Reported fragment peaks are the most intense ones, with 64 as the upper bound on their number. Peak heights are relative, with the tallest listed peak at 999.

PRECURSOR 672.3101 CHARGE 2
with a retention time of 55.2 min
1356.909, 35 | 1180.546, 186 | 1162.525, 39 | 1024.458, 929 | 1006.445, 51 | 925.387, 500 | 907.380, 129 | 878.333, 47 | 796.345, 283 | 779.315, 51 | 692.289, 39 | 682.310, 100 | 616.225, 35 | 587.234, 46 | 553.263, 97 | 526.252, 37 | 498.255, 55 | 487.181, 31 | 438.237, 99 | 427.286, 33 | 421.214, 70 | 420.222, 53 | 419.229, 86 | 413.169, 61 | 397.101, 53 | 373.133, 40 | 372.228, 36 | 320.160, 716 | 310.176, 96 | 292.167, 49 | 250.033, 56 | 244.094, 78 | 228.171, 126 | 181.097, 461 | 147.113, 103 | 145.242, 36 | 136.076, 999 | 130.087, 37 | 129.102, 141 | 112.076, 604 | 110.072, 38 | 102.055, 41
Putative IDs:
#1 YK(+27.99)VENEDQYK	0.90
Modifications: formylation on K2 | Mass error: +1.1 ppm | Backbone bonds with an ion: 9 of 9 | Source protein: Cytochrome c oxidase subunit 6, mitochondrial (COX6, P00427) | Measured neutral mass: 1342.606 Da | Order taken from the database: none
Assignments: E immonium 102.055; y1-H2O+ 129.102; y1-NH3+ 130.087; Y immonium 136.076; y1+ 147.113; int. EN 244.094; a2+ 292.167; y2+ 310.176; b2+ 320.160; int. ENE 373.133; b3+ 419.229; y3-H2O+ 420.222; y3-NH3+ 421.214; y3+ 438.237; int. NEDQ 487.181; y4+ 553.263; y5+ 682.310; y6-NH3+ 779.315; y6+ 796.345; y7-H2O+ 907.380; y7+ 925.387; y8-H2O+ 1006.445; y8+ 1024.458; y9-H2O+ 1162.525; y9+ 1180.546

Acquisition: Species of origin: Saccharomyces cerevisiae. The study asks how assembly of respiratory complex IV and ATP synthase (complex V) is coordinated in yeast mitochondria, identifying the protein Mra1 as a brake on complex IV assembly. Mitochondria from wild-type and knockout yeast were analysed by complexome profiling (blue-native gel slices) and by differential label-free proteomics of triplicate mitochondrial preparations. Sample details: material: mitochondria. The digesting enzyme was trypsin. Which instrument? Orbitrap Exploris 480.